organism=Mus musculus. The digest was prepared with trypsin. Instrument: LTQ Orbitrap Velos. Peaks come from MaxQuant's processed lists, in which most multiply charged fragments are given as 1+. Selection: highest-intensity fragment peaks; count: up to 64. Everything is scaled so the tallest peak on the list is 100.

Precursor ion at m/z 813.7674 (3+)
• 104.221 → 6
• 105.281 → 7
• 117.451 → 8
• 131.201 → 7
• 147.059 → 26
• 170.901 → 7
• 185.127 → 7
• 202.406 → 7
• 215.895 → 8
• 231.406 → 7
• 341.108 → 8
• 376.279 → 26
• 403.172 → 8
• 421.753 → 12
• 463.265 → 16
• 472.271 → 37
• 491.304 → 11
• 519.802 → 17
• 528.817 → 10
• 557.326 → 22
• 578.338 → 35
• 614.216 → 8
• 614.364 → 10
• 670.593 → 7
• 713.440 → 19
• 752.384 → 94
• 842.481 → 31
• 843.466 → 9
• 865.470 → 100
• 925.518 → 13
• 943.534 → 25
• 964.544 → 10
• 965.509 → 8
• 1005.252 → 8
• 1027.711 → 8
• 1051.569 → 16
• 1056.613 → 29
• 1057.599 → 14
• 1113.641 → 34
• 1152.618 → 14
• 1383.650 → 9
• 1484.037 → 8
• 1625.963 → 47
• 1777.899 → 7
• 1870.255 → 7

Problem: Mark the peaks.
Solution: 376.279 y1, 491.304 y2, 578.338 y3, 752.384 y4, 865.470 y5, 964.544 y6, 1051.569 y7, 1152.618 y8, 713.440 b5, 842.481 b6, 943.534 b7, 1056.613 b8, 1113.641 b9, 925.518 b7-H2O

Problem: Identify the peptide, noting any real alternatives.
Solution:
* [+229.1629]-SLPSVETLGC[+71.0371]TSVIC[+71.0371]SDK[+229.1629], probability 0.99

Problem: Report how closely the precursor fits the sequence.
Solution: The m/z should be 813.7674 in theory, so the error is +0.1 ppm.

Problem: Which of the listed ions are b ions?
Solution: b5, b6, b7, b8 and b9.

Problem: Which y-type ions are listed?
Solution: y1, y2, y3, y4, y5, y6, y7 and y8.